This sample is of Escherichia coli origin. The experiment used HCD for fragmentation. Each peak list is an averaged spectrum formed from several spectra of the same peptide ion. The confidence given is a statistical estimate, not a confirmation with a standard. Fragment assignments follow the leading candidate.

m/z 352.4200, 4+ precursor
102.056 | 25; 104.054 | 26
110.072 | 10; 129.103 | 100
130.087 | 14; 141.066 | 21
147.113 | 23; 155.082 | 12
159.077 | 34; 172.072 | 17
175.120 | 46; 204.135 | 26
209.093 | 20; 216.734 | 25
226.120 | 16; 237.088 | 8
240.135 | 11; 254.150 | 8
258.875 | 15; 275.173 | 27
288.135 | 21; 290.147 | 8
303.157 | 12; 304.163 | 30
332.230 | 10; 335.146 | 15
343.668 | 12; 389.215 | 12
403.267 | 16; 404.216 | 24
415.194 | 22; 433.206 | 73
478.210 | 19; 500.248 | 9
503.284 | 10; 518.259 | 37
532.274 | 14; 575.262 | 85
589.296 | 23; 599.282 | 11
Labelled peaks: 129.10 y1-H2O, 204.14 y2, 104.05 immonium M, 102.06 immonium E, 147.11 y1, 403.27 y4, 130.09 y1-NH3, 332.23 y3
Candidate: MEKDAADNEAKGK - 0.90
Elemental formula: C56H95N17O23S
Monoisotopic mass: 1405.6507 Da
Intensity explained: 25%
Source protein: FKBP-type peptidyl-prolyl cis-trans isomerase FkpA (fkpA, P45523)
Species: Escherichia coli
Order taken from the database: M1-E9